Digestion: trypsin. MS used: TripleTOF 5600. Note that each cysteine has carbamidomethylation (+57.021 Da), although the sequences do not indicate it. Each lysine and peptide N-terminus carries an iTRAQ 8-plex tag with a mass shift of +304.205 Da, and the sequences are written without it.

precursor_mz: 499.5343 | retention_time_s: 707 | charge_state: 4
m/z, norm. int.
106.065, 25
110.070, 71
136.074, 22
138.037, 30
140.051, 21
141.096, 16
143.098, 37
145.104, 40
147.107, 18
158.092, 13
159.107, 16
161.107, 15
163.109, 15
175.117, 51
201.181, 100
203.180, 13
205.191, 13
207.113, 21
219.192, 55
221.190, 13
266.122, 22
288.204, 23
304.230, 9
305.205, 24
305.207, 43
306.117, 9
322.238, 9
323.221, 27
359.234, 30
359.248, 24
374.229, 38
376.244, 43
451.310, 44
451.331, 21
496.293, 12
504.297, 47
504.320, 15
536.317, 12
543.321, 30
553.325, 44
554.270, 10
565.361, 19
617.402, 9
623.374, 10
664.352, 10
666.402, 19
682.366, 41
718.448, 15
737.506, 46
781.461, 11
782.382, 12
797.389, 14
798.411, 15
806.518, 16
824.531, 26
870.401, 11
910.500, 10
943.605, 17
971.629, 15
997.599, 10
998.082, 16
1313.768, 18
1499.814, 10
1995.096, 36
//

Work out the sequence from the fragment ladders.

At charge 4+, a precursor m/z of 499.5343 gives a neutral mass of 1994.108 Da.

y fragments, read from the C-terminus, starting with one water and one proton (19.018):
y1 175.117: +156.099 = R
y2 288.204: +113.087 = L/I
y3 359.234: +71.030 = A
y4 496.293: +137.059 = H
y5 553.325: +57.032 = G
y6 682.366: +129.041 = E
y7 797.389: +115.023 = D
Difference between MH+ and the last y ion: 1197.73 = an unread stretch

The b series is read from the N-terminus and starts from a proton (1.007):
b1 737.506: +736.499 = K(+304.21) with the terminal +304.21
b2 824.531: +87.025 = S
b ion 1313.768: +489.237 = an unread stretch
b ion 1499.814: +186.046 = a gap consistent with A + D, or E + G

Between the cleavages of b 824.531 and y 797.389, by the precursor mass: 374.20 = an unread stretch

Together the steps give KS(374.20 Da)DEGHALR, with each open stretch written as its mass. I and L are not distinguished.

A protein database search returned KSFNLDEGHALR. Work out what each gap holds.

FNL weighs 374.195, for the gap of 374.20.
Peptide mass: 1994.116 Da (calculated).

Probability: 99%
Peak labels:
immonium H 110.070
y1+ 175.117
b1+ 737.506
y5+ 553.325
y6+ 682.366
p+ 1995.096
y3+ 359.234
b4++ 543.321
b2+ 824.531
y2+ 288.204
int. GHA 266.122
b6+ 1313.768
a3+ 943.605
b2-H2O+ 806.518
b3+ 971.629
y7+ 797.389
y1-NH3+ 158.092
y4+ 496.293
b8+ 1499.814
y6-H2O+ 664.352